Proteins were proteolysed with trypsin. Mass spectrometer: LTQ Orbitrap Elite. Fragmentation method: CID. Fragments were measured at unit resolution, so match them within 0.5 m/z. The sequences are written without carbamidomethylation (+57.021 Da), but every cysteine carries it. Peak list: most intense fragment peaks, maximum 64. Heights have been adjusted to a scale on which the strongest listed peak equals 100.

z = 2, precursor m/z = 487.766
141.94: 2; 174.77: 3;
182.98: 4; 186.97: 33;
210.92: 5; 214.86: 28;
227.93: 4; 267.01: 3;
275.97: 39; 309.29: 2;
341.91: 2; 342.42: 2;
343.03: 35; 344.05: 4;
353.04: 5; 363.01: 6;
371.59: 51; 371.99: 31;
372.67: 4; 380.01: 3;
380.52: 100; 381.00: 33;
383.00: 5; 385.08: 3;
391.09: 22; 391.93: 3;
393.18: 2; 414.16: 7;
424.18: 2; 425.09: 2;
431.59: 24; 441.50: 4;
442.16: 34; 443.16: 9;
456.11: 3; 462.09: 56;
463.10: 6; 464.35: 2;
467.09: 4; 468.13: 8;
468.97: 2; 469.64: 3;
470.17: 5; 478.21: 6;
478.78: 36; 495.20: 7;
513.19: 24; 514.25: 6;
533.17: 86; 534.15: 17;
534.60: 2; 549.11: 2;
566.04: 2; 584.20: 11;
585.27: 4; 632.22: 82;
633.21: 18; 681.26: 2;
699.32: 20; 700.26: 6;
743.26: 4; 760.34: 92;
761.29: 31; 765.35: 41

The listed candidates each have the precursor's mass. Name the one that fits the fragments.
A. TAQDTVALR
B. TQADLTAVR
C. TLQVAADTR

Final answer: C, TLQVAADTR.

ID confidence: 99%
Fragment annotation:
380.52,y7^2
760.34,y7
533.17,y5
632.22,y6
462.09,y4
275.97,y2
478.78,prec-H2O^2
343.03,b3
442.16,b4
186.97,a2
761.29,y7 iso1
214.86,b2
513.19,b5
391.09,y3
699.32,b7
633.21,y6 iso1
534.15,y5 iso1
584.20,b6
443.16,b4 iso1
414.16,a4
495.20,b5-H2O
463.10,y4 iso1
700.26,b7 iso1
514.25,b5 iso1
585.27,b6 iso1
743.26,y7-NH3
267.01,y5^2
391.93,y3 iso1
424.18,b4-H2O
681.26,b7-H2O